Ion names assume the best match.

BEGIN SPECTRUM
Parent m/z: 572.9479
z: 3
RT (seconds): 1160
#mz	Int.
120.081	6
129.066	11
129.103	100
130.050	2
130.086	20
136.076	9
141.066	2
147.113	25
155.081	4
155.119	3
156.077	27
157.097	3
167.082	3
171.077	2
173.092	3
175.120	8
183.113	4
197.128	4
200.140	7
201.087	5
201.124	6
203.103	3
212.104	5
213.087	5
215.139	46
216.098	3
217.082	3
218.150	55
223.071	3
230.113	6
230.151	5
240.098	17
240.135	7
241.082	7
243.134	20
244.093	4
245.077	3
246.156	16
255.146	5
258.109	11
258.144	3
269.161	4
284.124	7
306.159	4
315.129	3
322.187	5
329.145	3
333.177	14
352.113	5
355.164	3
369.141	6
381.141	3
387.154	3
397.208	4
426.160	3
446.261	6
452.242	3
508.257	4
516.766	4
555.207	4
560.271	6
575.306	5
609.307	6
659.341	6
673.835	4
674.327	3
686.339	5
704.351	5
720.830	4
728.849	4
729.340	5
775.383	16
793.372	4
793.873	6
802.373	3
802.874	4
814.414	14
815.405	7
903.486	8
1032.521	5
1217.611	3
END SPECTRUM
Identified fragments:
y1	147.11
y2	218.15
y3	333.18
y4	446.26
y5	575.31
y6	704.35
y7	775.38
y8	903.49
y8^2	452.24
y9	1032.52
y9^2	516.77
y11	1217.61
y11^2	609.31
y12^2	673.84
y14^2	802.37
b2	243.13
y1-18	129.10
y1-17	130.09
y2-18	200.14
y2-17	201.12
y6-18	686.34
y9-17^2	508.26
y13-18^2	728.85
y13-17^2	729.34
y14-18^2	793.37
y14-17^2	793.87
a2	215.14
internal EA-28	173.09
internal EA	201.09
internal NE-28	216.10
internal EQ-28	230.11
internal EK-28	230.15
internal EQ-18	240.10
internal EK-18	240.14
internal NE	244.09
internal EQ	258.11
internal EK	258.14
internal EAN	315.13
internal QEA	329.15
internal EQE-18	369.14
internal EQE	387.15
y14^2 iso1	802.87
Matches:
#1 IEQEANEKAEEIDAK: very high, 99%
Theoretical neutral mass: 1715.8214 Da
Bonds covered: 13 of 14
Neutral mass: 1715.822 Da
Termini: one end was not made by the enzyme

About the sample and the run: Species of origin: Mus musculus. The study examines how loss of complex I subunit NDUFS4, in a mouse model of Leigh syndrome, affects complex I structure, assembly and function. This dataset gives label-free relative quantification of proteins in kidney mitochondrial membranes from wild-type and ndufs4 knockout littermates, with repeated injections of one sample per genotype. Experimental condition: material: kidney mitochondrial membranes; genotype: Ndufs4 knockout (-/-); health: Leigh syndrome model; time: age 4-5 weeks. Digest: trypsin. Acquisition details: instrument Q Exactive HF, fragmentation HCD.